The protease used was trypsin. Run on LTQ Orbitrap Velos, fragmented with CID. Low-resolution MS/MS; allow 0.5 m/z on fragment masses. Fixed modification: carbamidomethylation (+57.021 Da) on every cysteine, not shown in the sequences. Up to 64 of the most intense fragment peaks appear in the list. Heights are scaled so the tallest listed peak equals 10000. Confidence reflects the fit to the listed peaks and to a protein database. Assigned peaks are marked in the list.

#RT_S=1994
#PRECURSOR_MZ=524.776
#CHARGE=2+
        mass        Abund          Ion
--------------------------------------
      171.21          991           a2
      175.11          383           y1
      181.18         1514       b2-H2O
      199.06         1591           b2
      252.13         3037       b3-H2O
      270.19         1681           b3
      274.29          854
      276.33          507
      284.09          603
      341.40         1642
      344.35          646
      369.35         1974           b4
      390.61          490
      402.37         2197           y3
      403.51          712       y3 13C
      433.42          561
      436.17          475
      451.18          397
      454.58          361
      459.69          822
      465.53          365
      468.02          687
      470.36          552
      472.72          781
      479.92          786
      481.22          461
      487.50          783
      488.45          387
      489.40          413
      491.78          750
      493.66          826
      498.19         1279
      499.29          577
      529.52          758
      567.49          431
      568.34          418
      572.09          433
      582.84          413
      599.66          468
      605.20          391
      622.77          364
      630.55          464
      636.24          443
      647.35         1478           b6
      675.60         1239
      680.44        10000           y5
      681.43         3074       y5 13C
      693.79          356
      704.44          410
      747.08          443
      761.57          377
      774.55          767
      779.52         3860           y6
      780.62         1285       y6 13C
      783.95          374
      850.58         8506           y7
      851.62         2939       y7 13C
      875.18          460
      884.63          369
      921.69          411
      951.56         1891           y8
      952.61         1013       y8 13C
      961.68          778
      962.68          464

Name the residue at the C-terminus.
Arginine, i.e. R.

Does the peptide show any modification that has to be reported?
Negative.

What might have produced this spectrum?
PTAVYDNLR
Probability: 99%

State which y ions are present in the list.
y1, y3, y5, y6, y7 and y8.

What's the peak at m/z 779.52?
It is y6 at m/z 779.52: the last 6 residues (VYDNLR), charge 1+.